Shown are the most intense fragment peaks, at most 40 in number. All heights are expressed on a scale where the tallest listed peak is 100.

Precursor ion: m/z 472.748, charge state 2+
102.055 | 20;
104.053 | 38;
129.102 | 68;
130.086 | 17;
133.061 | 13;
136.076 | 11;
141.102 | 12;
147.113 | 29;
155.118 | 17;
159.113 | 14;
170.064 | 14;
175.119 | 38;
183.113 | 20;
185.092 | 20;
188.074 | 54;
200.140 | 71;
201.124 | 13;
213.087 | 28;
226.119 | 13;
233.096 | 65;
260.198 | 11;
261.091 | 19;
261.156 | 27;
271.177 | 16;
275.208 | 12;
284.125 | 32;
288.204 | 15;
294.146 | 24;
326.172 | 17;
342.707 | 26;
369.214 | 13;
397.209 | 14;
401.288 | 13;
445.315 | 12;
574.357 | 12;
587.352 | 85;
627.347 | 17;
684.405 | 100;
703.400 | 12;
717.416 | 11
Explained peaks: 175.119 y1 | 288.204 y2 | 401.288 y3 | 587.352 y5 | 684.405 y6 | 342.707 y6^2 | 261.091 b2 | 271.177 y2-17 | 233.096 a2 | 284.125 int PDA | 397.209 int PDAI | 102.055 Imm-E | 104.053 Imm-M
Proposed peptides:
#1 MEPDAILR - high
Chemical formula: C40H69N11O13S
Bond coverage: 5 of 7
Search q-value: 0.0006
Observed mass: 943.481 Da

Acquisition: The sample under study is from Fusobacterium nucleatum subsp. nucleatum ATCC 23726. Recorded for this sample: strain: ATCC 23726; material: cells; genome: NZ_CP028109.1. Proteins were cut into peptides with trypsin. Which instrument and fragmentation? Orbitrap Fusion and HCD.